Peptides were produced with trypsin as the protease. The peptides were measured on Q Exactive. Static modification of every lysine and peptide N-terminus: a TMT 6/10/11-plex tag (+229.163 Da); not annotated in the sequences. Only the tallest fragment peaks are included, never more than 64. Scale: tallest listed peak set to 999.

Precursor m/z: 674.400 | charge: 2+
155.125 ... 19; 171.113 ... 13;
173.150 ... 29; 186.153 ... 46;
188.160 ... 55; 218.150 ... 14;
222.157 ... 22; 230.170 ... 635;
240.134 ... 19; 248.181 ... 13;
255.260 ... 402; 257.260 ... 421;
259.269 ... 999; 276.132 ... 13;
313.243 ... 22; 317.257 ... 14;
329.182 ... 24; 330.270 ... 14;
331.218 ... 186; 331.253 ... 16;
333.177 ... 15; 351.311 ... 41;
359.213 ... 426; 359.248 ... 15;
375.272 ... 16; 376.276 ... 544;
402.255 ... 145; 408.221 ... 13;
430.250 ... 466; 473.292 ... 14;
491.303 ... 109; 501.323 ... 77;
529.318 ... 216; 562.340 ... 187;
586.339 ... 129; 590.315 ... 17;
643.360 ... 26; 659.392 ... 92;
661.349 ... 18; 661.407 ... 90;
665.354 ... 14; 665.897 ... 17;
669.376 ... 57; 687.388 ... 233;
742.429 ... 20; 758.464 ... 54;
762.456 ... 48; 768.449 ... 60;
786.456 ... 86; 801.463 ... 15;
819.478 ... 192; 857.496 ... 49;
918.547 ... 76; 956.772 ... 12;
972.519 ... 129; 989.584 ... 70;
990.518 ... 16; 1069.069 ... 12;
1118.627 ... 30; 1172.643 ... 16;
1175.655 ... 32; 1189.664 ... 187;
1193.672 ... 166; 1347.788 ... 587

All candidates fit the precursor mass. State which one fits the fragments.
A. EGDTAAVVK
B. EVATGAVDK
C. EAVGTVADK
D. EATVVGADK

Option: C; peptide: EAVGTVADK. b and y ions with a match: 4 for A, 10 for B, 16 for C and 10 for D.

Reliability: 99%
Fragment ions: 376.276 y1, 491.303 y2, 562.340 y3, 661.407 y4, 762.456 y5, 819.478 y6, 918.547 y7, 989.584 y8, 359.213 b1, 430.250 b2, 529.318 b3, 586.339 b4, 687.388 b5, 786.456 b6, 857.496 b7, 972.519 b8, 359.248 y1-NH3, 473.292 y2-H2O, 801.463 y6-H2O, 669.376 b5-H2O, 768.449 b6-H2O, 331.218 a1, 402.255 a2, 501.323 a3, 659.392 a5, 758.464 a6, 1347.788 precursor, 171.113 int. AV, 329.182 int. AVGT, 230.170 whole tag